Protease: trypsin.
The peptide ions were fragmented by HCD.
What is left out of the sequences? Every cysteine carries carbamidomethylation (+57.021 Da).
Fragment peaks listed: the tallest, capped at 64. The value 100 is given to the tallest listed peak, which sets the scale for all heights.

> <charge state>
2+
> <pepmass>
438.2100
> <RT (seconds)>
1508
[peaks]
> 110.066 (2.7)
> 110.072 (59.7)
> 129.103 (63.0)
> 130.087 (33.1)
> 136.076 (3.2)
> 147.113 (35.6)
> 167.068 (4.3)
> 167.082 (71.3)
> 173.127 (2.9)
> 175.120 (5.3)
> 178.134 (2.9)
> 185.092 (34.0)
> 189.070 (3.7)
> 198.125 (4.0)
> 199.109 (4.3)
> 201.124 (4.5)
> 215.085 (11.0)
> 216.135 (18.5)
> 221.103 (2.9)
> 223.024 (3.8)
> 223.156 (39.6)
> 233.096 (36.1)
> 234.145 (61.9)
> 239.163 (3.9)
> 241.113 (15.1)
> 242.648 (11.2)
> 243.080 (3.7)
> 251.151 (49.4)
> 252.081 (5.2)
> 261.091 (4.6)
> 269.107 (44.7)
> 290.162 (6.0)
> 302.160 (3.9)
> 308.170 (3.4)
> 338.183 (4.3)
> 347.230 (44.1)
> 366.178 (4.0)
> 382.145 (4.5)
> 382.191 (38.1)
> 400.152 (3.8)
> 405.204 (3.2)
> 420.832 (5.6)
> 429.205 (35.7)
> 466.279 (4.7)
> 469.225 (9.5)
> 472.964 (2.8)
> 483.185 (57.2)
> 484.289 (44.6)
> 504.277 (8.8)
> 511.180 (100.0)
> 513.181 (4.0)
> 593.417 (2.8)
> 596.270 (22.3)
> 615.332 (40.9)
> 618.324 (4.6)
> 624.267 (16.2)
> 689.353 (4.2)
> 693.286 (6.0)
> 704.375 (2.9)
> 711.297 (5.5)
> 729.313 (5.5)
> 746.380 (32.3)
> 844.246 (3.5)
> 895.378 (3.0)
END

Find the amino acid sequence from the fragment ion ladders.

The neutral mass of the precursor (m/z 438.2100, 2+) is 874.405 Da.

y ladder, read from the C-terminal end, beginning with water plus a proton (19.018):
y1 147.113: +128.095 = K
y2 234.145: +87.032 = S
y3 347.230: +113.085 = L/I
y4 484.289: +137.059 = H
y5 615.332: +131.043 = M
Going from the last y ion to the whole peptide (MH+): 260.08 = a gap consistent with E + M

Start at 1.007 (a proton) and follow the b series from the N-terminus:
b2 261.091: +260.084 = a gap consistent with E + M
b ion 729.313: +468.222 = a gap of unknown composition
Beyond the last b ion, up to the whole peptide (MH+, less water): 128.09 = K

These singly charged ions give only part of the sequence: <gap 260.084>MHLSK. Each L may be isoleucine.

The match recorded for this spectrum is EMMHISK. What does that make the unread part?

The gap of 260.084 is EM, calculated 260.083.
The peptide's calculated mass is 874.404 Da.

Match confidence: 99%
Assigned peaks: b4-H2O at 511.180; y1-H2O at 129.103; y2 at 234.145; immonium H at 110.072; internal HI at 251.151; internal MH at 269.107; y4 at 484.289; y3 at 347.230; y5 at 615.332; internal HI-CO at 223.156; internal MHI at 382.191; a2 at 233.096; precursor-H2O++ at 429.205; y1 at 147.113; y1-NH3 at 130.087; y2-H2O at 216.135; b5-H2O at 624.267; internal MH-CO at 241.113; y4++ at 242.648; internal MHIS at 469.225; b6-H2O at 711.297; b6 at 729.313; y4-H2O at 466.279; b2 at 261.091; internal IS at 201.124; internal HIS at 338.183; internal MMH at 400.152; b2-H2O at 243.080; y5++ at 308.170; internal IS-CO at 173.127